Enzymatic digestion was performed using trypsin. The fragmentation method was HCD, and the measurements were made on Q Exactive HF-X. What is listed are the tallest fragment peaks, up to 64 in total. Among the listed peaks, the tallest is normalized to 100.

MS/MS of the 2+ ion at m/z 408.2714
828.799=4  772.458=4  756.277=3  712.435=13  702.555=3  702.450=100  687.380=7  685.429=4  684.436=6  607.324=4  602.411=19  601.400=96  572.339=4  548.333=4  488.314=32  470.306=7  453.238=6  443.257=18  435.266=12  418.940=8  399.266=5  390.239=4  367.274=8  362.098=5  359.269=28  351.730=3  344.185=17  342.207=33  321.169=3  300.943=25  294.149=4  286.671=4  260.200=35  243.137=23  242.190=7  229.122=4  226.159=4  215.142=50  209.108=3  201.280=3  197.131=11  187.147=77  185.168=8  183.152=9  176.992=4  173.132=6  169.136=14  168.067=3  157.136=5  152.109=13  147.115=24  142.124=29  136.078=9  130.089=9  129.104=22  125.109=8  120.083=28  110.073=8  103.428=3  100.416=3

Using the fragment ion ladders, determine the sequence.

The precursor appears at m/z 408.2714 with charge 2+; its neutral mass is 814.528 Da.

We read the y series from the C-terminus, starting from water plus a proton (19.018):
y1 147.115: +128.097 = K
y2 260.200: +113.085 = L/I
y3 359.269: +99.069 = V
y4 488.314: +129.045 = E
y5 601.400: +113.086 = L/I
y6 702.450: +101.050 = T
Subtracting the last y ion from MH+: 113.09 = L/I

The match is LTIEVLK (calculated mass 814.516 Da). The mass differences alone cannot distinguish L from I.

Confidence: high, 99%
Annotated peaks: 129.104 is y1-H2O | 130.089 is y1-NH3 | 147.115 is y1 | 187.147 is a2 | 197.131 is b2-H2O | 215.142 is b2 | 229.122 is int. EV | 242.190 is y2-H2O | 243.137 is int. IE | 260.200 is y2 | 342.207 is int. IEV | 344.185 is int. TIE | 351.730 is y6++ | 359.269 is y3 | 399.266 is parent-H2O++ | 443.257 is int. TIEV | 470.306 is y4-H2O | 488.314 is y4 | 601.400 is y5 | 684.436 is y6-H2O | 685.429 is y6-NH3 | 702.450 is y6